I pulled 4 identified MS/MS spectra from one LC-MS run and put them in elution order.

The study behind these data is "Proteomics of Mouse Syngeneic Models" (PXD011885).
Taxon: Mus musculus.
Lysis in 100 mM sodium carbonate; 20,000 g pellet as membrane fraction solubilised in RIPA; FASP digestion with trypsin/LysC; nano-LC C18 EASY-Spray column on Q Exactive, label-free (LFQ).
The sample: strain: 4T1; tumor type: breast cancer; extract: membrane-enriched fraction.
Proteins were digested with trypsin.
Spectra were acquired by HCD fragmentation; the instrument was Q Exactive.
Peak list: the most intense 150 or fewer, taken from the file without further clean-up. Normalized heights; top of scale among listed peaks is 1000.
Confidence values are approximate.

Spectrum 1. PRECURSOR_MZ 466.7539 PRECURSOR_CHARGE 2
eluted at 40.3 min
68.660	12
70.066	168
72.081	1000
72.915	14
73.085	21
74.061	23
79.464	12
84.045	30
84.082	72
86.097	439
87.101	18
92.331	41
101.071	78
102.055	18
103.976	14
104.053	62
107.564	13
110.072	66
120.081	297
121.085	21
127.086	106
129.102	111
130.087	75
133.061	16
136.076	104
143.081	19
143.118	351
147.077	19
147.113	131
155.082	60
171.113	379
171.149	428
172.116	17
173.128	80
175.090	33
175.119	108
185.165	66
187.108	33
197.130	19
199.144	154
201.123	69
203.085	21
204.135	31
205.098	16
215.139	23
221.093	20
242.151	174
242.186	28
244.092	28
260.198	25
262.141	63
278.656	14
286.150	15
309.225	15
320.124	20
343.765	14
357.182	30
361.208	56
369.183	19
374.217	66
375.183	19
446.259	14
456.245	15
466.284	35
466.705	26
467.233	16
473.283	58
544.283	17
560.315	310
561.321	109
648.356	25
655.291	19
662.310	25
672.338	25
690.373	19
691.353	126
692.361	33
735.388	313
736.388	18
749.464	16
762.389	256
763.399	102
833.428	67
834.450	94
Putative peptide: VAAMSVAQR
P(correct): 99%
Precursor mass error: +2.5 ppm; Neutral mass: 931.493 Da
Fragment ions: immonium V at 72.081; b2 at 171.113; a2 at 143.118; y5 at 560.315; y7 at 762.389; b3 at 242.151; y6 at 691.353; y1 at 175.119; y7 M+1 at 763.399; immonium Q at 101.071; y8 at 833.428; y3 at 374.217; immonium M at 104.053; y4 at 473.283; internal-SV at 187.108; y6 M+1 at 692.361; internal-AM-CO at 175.090; immonium Q-NH3 at 84.045; immonium V M+1 at 73.085; internal-AM at 203.085; internal-AA at 143.081; b2 M+1 at 172.116; y2-NH3 at 286.150
Likely co-fragmented peptide: VVSSSIVDK (2+, m/z 467.27): y1 at 147.113; b2 at 199.144; y2 at 262.141; y3 at 361.208; y5 at 561.321; y6 at 648.356; y7 at 735.388

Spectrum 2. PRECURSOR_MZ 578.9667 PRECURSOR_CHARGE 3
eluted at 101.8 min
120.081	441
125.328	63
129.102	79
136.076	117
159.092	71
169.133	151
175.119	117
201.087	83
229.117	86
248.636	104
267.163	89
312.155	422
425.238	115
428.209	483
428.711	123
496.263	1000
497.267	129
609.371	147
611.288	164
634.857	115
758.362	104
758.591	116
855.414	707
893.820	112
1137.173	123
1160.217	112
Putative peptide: EAAPVDLLAPFDPHSR
P(correct): 90%
Precursor mass error: +2.6 ppm; Neutral mass: 1733.878 Da
Fragment ions: y4 at 496.263; y7 at 855.414; y7(2+) at 428.209; immonium F at 120.081; internal-PVD at 312.155; y5 at 611.288; y4 M+1 at 497.267; y7(2+) M+1 at 428.711; y1 at 175.119; internal-PVDL at 425.238; y6 at 758.362; y4(2+) at 248.636; internal-DL at 229.117; b2 at 201.087

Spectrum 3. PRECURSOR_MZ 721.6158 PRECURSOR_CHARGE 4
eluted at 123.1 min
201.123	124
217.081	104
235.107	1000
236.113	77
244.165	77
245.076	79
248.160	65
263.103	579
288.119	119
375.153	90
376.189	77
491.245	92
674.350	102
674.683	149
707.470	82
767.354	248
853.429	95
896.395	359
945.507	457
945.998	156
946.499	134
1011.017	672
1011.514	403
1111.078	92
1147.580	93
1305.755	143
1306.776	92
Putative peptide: DFLSEASIMGQFDHPNVIHLEGVVTK
P(correct): 90%
Precursor mass error: +2.4 ppm; Neutral mass: 2882.434 Da
Fragment ions: a2 at 235.107; y18(2+) at 1011.017; b2 at 263.103; y17(2+) at 945.507; y18(2+) M+1 at 1011.514; y18(3+) M+1 at 674.683; y12 at 1305.755; internal-LS at 201.123; internal-SEA at 288.119; internal-SE at 217.081; y18(3+) at 674.350; y20(2+) at 1111.078; internal-SEAS at 375.153; b3 at 376.189; a2 M+1 at 236.113; y2 at 248.160

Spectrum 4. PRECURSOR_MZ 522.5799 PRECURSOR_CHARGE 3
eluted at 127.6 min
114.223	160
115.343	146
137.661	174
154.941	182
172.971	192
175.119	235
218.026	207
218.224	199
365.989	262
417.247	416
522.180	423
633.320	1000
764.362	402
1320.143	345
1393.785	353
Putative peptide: ADEIEMIMTDLER
P(correct): 90%
Precursor mass error: +4.2 ppm; Neutral mass: 1564.718 Da
Fragment ions: y5 at 633.320; y3 at 417.247; y6 at 764.362; y1 at 175.119